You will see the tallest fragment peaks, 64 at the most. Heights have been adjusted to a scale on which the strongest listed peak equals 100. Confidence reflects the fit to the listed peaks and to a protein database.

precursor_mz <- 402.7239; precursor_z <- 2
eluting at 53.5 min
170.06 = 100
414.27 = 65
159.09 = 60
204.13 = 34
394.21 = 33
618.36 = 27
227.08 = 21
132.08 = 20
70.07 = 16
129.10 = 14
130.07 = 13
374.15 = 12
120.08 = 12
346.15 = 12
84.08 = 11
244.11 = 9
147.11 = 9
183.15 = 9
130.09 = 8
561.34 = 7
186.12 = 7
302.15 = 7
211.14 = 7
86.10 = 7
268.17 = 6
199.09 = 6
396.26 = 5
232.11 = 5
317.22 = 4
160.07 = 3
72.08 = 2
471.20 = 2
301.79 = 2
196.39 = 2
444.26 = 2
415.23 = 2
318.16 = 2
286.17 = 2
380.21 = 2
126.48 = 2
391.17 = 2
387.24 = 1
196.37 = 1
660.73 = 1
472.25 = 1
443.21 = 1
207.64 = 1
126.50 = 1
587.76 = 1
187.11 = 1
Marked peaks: immonium P 70.07, immonium K-NH3 84.08, immonium L/I 86.10, immonium F 120.08, y1-H2O 129.10, y1-NH3 130.09, y1 147.11, immonium W 159.09, internal PL-CO 183.15, y2-H2O 186.12, y2-NH3 187.11, y2 204.13, y4 2+ 207.64, internal PL 211.14, b2 244.11, internal PLG 268.17, internal GFP 302.15, y3 317.22, b3 391.17, precursor-NH3 2+ 394.21, y4-H2O 396.26, y4 414.27, y5 561.34, y6 618.36
Likeliest peptide: WGFPLGK, probability 99%
Theoretical neutral mass: 803.4330 Da
Error: +0.3 ppm
Matched intensity: 62%
Bond coverage: 6 of 6
Species: Sordaria macrospora
Neutral mass: 803.433 Da
Specificity: one end was not made by the enzyme
Order not shown by the fragments: none

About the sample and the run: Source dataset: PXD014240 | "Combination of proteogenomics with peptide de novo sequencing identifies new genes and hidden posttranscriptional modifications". Species sampled: Sordaria macrospora. Experimental condition: strain: R19027 (wild type); genotype: wild type; genome: PRJNA391581; material: mycelium; time: 7 days; medium: BMM liquid medium; method: trypsin digestion, pH 8. Enzymatic digestion was performed using trypsin.